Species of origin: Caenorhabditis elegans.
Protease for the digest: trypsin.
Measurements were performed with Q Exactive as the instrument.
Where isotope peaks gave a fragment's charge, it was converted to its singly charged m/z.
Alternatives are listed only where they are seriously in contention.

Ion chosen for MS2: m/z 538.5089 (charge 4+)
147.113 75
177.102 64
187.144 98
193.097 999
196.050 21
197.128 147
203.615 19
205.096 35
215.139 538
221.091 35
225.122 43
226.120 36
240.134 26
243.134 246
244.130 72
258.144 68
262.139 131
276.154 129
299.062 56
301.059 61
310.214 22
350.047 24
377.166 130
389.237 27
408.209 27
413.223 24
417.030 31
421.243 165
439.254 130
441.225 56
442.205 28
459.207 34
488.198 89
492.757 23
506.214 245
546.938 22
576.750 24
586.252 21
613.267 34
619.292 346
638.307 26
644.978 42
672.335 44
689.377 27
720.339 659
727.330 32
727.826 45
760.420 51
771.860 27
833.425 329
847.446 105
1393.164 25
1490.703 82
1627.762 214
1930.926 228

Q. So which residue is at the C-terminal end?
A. K = lysine.

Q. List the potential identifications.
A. GYGFVHFETEHSAQTAIEK (prob. 99%)

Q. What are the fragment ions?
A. {"147.113": "y1", "276.154": "y2", "389.237": "y3", "689.377": "y6", "760.420": "y7", "847.446": "y8", "492.757": "y9^2+", "1490.703": "y13", "1627.762": "y14", "1930.926": "y17", "221.091": "b2", "258.144": "y2-H2O", "193.097": "a2", "441.225": "internal GFVH"}

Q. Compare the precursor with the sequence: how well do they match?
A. Theory gives m/z 538.5090; the error is then -0.2 ppm.

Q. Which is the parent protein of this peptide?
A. Polyadenylate-binding protein (pab-2, Q19579), residues 186 to 204.

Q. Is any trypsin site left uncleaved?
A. No, none.

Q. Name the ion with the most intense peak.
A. m/z 193.097, ion a2, the first 2 residues (GY), charge 1+, minus CO.